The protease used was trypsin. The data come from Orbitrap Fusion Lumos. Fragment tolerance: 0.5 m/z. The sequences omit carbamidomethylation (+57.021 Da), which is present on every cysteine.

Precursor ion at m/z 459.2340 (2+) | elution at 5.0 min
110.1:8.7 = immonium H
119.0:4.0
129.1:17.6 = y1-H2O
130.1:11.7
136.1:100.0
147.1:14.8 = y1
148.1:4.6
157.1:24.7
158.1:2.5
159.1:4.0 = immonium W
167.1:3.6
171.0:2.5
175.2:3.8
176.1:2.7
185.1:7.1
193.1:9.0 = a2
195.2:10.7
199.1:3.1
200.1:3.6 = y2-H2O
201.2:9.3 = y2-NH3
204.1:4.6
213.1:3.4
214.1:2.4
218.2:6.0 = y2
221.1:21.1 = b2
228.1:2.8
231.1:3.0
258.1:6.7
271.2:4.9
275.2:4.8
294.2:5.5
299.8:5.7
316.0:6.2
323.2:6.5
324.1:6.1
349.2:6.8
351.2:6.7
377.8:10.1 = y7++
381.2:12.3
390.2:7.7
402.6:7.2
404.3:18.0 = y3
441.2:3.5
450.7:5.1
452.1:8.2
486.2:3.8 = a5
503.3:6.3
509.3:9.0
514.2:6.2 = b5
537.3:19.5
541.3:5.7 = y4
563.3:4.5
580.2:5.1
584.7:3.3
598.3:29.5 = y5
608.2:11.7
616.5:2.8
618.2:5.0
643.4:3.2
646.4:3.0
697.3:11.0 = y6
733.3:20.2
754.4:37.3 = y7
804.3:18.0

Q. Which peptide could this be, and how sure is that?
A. YGVGHWAK (99%)